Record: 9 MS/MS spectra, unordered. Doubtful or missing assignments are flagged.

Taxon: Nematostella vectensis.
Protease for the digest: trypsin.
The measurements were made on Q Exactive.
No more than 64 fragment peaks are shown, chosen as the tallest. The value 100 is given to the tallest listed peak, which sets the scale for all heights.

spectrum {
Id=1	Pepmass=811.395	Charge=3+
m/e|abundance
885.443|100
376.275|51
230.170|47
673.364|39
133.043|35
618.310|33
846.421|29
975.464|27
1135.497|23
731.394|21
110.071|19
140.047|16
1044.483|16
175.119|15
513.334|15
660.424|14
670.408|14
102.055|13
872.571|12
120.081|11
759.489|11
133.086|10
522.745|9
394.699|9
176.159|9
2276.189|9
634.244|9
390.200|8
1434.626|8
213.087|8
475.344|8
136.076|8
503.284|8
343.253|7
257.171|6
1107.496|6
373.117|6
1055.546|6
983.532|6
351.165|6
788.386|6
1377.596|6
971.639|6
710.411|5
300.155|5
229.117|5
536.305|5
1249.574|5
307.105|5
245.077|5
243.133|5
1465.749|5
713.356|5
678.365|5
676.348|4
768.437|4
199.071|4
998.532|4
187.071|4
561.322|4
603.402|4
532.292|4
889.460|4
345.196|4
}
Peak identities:
376.28 → y1
513.33 → y2
257.17 → y2++
673.36 → y3
788.39 → y4
394.70 → y4++
885.44 → y5
998.53 → y6
1055.55 → y7
390.20 → b1
503.28 → b2
618.31 → b3
731.39 → b4
846.42 → b5
975.46 → b6
1135.50 → b7
1107.50 → a7
187.07 → int(EG)
213.09 → int(PD)
229.12 → int(ID)
243.13 → int(LE)
245.08 → int(DE)
300.16 → int(LEG)
373.12 → int(PDC[Carbamidomethyl])
102.06 → imm(E)
110.07 → imm(H)
133.04 → imm(C(cam))
230.17 → tag ion
Assignment: [TMT6plex]-C[Carbamidomethyl]IDIDEC[Carbamidomethyl]LEGLPDC[Carbamidomethyl]HK[TMT6plex], probability 99%
Calculated mass: 2431.1587 Da | Protein: Uncharacterized protein (NEMVEDRAFT_v1g163197, A7RVK5) | Location: 442-457

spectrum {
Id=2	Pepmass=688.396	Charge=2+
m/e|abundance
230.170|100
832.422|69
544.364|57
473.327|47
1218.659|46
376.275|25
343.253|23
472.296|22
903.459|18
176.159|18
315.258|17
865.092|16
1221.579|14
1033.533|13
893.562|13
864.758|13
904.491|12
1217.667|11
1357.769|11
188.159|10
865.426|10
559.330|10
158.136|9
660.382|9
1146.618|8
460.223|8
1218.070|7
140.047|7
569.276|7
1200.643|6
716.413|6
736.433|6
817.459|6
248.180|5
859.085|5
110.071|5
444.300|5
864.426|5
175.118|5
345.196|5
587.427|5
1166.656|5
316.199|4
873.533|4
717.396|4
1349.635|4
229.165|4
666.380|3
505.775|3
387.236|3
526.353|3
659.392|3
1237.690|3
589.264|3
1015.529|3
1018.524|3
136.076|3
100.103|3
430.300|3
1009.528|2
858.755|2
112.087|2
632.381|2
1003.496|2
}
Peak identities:
376.28 → y1
473.33 → y2
544.36 → y3
659.39 → y4
716.41 → y5
817.46 → y6
904.49 → y7
1033.53 → y8
343.25 → b1
472.30 → b2
559.33 → b3
717.40 → b5
832.42 → b6
903.46 → b7
526.35 → y3-H2O
1015.53 → y8-H2O
315.26 → a1
444.30 → a2
230.17 → tag ion
Assignment: [TMT6plex]-IESTGDAPK[TMT6plex], probability 99%
Calculated mass: 1374.7760 Da | Protein: Uncharacterized protein (NEMVEDRAFT_v1g168575, A7SBA3) | Location: 331-339

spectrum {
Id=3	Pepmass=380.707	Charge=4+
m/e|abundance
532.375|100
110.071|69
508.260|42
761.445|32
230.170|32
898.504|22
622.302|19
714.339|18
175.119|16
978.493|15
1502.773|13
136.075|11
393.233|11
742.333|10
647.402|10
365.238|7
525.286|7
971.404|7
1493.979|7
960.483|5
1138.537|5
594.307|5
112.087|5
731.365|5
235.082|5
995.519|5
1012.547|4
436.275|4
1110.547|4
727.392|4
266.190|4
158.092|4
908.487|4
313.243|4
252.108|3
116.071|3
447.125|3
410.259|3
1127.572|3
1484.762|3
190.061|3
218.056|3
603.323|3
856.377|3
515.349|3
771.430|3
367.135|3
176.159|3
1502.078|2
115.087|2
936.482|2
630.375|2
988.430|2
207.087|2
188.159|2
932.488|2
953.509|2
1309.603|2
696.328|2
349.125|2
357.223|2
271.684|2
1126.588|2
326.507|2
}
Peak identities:
175.12 → y1
532.38 → y2
647.40 → y3
761.45 → y4
898.50 → y5
1012.55 → y6
1127.57 → y7
393.23 → b1
508.26 → b2
622.30 → b3
988.43 → b6
158.09 → y1-NH3
515.35 → y2-NH3
630.38 → y3-NH3
995.52 → y6-NH3
1110.55 → y7-NH3
742.33 → b4-NH3
856.38 → b5-NH3
971.40 → b6-NH3
365.24 → a1
594.31 → a3
252.11 → int(NH)
367.14 → int(DNH)
110.07 → imm(H)
112.09 → imm(R-NH3)
136.08 → imm(Y)
230.17 → tag ion
Assignment: [TMT6plex]-YDNHNDK[TMT6plex]R, probability 99%
Calculated mass: 1518.7945 Da | Protein: Uncharacterized protein (NEMVEDRAFT_v1g248044, A7SY80) | Location: 323-330

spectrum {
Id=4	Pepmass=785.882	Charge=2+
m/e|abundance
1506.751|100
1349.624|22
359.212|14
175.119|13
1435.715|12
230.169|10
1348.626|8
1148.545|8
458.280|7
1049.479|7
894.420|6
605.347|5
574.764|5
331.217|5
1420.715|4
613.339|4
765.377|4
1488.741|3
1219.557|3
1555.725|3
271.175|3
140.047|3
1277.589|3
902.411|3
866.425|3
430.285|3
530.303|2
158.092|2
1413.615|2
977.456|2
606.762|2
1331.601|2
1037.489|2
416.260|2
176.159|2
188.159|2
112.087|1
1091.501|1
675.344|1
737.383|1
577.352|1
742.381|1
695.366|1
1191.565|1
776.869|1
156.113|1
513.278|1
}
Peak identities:
175.12 → y1
416.26 → y4
530.30 → y5
359.21 → b1
458.28 → b2
605.35 → b3
765.38 → b4
894.42 → b5
158.09 → y1-NH3
271.18 → y2-NH3
513.28 → y5-NH3
613.34 → y6-CH4SO
742.38 → y7-CH4SO
902.41 → y8-CH4SO
1049.48 → y9-CH4SO
1148.55 → y10-CH4SO
977.46 → b6-CH4SO
1091.50 → b7-CH4SO
1219.56 → b9-CH4SO
331.22 → a1
430.29 → a2
577.35 → a3
737.38 → a4
866.43 → a5
776.87 → p-H2O++
112.09 → imm(R-NH3)
230.17 → tag ion
Assignment: [TMT6plex]-EVFC[Carbamidomethyl]EM[Oxidation]NGALR, probability 99%
Calculated mass: 1569.7482 Da | Protein: Pyruvate carboxylase (NEMVEDRAFT_v1g159334, A7RIZ0) | Location: 1034-1044

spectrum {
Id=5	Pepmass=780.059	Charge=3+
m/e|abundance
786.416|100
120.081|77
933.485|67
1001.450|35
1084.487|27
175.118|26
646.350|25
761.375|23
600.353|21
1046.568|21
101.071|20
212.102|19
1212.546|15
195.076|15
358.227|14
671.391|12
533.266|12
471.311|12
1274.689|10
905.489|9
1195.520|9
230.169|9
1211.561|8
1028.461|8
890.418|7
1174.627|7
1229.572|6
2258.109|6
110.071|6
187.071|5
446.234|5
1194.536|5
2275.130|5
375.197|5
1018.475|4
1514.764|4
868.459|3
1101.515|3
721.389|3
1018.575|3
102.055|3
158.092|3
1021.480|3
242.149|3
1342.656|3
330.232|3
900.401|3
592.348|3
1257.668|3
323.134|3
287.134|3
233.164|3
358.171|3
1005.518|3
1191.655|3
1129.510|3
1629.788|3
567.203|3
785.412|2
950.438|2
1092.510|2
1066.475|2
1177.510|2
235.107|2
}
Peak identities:
592.35 → y3
721.39 → y4
868.46 → y5
1005.52 → y6
950.44 → b6
1021.48 → b7
1092.51 → b8
101.07 → imm(Q)
102.06 → imm(E)
110.07 → imm(H)
120.08 → imm(F)
230.17 → tag ion
Assignment: [TMT6plex]-YNADEQAALQHFESEK[TMT6plex], probability 90%
Calculated mass: 2337.1643 Da | Protein: Breast cancer metastasis-suppressor 1-like protein (NEMVEDRAFT_v1g107990, A7S7R6) | Location: 132-147

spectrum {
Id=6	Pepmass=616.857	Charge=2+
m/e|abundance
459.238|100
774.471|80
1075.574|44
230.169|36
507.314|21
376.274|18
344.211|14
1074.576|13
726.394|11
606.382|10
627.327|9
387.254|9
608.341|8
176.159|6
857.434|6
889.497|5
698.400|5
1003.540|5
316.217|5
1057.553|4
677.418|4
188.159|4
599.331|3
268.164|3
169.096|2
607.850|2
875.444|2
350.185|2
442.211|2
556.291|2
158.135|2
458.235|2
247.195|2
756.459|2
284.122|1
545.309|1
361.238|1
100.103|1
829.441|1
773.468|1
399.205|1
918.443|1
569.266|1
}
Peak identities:
376.27 → y1
507.31 → y2
606.38 → y3
677.42 → y4
774.47 → y5
889.50 → y6
344.21 → b1
459.24 → b2
556.29 → b3
627.33 → b4
726.39 → b5
857.43 → b6
442.21 → b2-NH3
316.22 → a1
599.33 → a4
698.40 → a5
829.44 → a6
607.85 → p-H2O++
608.34 → p-NH3++
169.10 → int(PA)
268.16 → int(PAV)
284.12 → int(DPA)
399.21 → int(PAVM)
230.17 → tag ion
Assignment: [TMT6plex]-NDPAVMK[TMT6plex], probability 55% / [TMT6plex]-DNPAVMK[TMT6plex], probability 20% / none of these, probability 25%

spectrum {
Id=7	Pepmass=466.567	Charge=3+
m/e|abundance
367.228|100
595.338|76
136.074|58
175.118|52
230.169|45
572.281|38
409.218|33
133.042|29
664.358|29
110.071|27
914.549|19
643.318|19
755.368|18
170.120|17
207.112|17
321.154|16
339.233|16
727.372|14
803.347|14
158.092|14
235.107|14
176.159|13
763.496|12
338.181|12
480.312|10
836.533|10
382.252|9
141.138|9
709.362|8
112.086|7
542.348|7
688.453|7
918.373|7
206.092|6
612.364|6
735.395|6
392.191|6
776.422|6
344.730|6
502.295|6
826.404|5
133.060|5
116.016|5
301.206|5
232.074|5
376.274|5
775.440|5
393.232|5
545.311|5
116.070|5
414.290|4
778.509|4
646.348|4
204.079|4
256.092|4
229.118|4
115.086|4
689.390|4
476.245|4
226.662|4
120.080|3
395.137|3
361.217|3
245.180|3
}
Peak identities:
175.12 → y1
338.18 → y2
409.22 → y3
572.28 → y4
643.32 → y5
803.35 → y6
918.37 → y7
367.23 → b1
480.31 → b2
595.34 → b3
755.37 → b4
826.40 → b5
158.09 → y1-NH3
321.15 → y2-NH3
392.19 → y3-NH3
339.23 → a1
727.37 → a4
204.08 → int(C[Carbamidomethyl]A-CO)
207.11 → int(AY-CO)
229.12 → int(ID)
232.07 → int(C[Carbamidomethyl]A)
235.11 → int(AY)
395.14 → int(C[Carbamidomethyl]AY)
110.07 → imm(H)
112.09 → imm(R-NH3)
133.04 → imm(C(cam))
136.07 → imm(Y)
230.17 → tag ion
Assignment: [TMT6plex]-HIDC[Carbamidomethyl]AYAYR, probability 99%
Calculated mass: 1396.6761 Da

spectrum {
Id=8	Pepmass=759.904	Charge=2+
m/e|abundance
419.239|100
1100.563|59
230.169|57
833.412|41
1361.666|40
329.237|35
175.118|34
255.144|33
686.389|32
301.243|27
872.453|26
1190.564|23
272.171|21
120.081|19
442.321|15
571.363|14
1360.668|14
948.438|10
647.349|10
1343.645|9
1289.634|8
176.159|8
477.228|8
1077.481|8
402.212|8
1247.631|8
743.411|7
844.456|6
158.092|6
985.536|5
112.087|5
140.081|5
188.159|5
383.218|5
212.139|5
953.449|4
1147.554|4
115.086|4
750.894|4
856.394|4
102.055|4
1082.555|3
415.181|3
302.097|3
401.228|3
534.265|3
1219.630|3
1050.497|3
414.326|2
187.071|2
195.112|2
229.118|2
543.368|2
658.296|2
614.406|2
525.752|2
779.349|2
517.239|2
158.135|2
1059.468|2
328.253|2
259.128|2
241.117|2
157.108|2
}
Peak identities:
175.12 → y1
272.17 → y2
419.24 → y3
534.27 → y4
647.35 → y5
833.41 → y7
948.44 → y8
1077.48 → y9
1190.56 → y10
329.24 → b1
442.32 → b2
571.36 → b3
686.39 → b4
743.41 → b5
872.45 → b6
985.54 → b7
1100.56 → b8
1247.63 → b9
157.11 → y1-H2O
158.09 → y1-NH3
255.14 → y2-NH3
401.23 → y3-H2O
402.21 → y3-NH3
517.24 → y4-NH3
1059.47 → y9-H2O
1082.56 → b8-H2O
301.24 → a1
414.33 → a2
543.37 → a3
844.46 → a6
1219.63 → a9
750.89 → p-H2O++
187.07 → int(GE)
229.12 → int(LD)
302.10 → int(EDG)
415.18 → int(LEDG)
102.06 → imm(E)
112.09 → imm(R-NH3)
120.08 → imm(F)
230.17 → tag ion
Assignment: [TMT6plex]-VLEDGELDFPR, probability 99%
Calculated mass: 1517.7929 Da | Protein: Eukaryotic translation initiation factor 3 subunit D (v1g235689, A7SMR1) | Location: 178-188

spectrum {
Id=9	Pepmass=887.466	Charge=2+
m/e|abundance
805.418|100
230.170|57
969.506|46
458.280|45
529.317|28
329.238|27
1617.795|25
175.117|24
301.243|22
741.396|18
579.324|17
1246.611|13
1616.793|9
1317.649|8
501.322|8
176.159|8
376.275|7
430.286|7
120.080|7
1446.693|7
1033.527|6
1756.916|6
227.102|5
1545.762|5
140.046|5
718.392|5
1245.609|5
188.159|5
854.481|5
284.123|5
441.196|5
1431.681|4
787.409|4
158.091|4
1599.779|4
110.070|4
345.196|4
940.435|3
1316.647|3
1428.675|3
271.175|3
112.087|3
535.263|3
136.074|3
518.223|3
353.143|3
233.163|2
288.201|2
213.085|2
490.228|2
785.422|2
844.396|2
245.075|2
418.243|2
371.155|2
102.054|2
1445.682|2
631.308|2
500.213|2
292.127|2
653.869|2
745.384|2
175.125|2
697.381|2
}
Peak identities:
175.12 → y1
288.20 → y2
579.32 → y5
805.42 → y7
1033.53 → y9
1245.61 → y11
1316.65 → y12
1445.68 → y13
329.24 → b1
458.28 → b2
529.32 → b3
741.40 → b5
854.48 → b6
969.51 → b7
158.09 → y1-NH3
271.18 → y2-NH3
418.24 → y3-NH3
787.41 → y7-H2O
301.24 → a1
430.29 → a2
501.32 → a3
213.09 → int(PD)
227.10 → int(PE)
284.12 → int(APD)
292.13 → int(GSF)
371.16 → int(PEGS)
441.20 → int(PDLD)
518.22 → int(PEGSF)
631.31 → int(PEGSFI)
102.05 → imm(E)
112.09 → imm(R-NH3)
120.08 → imm(F)
230.17 → tag ion
Assignment: [TMT6plex]-VEAPDLDPEGSFIR, probability 99%
Calculated mass: 1772.9148 Da